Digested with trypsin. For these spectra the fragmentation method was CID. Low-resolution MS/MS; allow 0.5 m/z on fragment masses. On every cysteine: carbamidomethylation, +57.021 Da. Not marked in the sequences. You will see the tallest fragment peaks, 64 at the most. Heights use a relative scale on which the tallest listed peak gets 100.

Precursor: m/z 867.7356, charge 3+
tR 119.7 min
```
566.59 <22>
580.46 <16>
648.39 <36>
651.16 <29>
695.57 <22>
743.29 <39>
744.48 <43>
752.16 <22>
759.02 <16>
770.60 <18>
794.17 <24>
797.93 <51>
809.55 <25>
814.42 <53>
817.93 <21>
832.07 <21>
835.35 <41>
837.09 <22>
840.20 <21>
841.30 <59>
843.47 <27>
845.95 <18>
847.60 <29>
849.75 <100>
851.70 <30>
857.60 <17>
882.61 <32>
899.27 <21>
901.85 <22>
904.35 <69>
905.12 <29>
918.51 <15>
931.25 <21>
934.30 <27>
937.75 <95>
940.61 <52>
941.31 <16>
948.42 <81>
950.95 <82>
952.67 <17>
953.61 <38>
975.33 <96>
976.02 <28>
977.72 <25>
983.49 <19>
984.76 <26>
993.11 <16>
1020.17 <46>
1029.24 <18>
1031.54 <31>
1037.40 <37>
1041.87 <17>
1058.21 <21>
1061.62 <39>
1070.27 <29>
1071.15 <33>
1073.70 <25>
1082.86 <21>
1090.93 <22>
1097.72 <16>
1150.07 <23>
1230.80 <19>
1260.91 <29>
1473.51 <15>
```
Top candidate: no reliable match
Precursor neutral mass: 2600.185 Da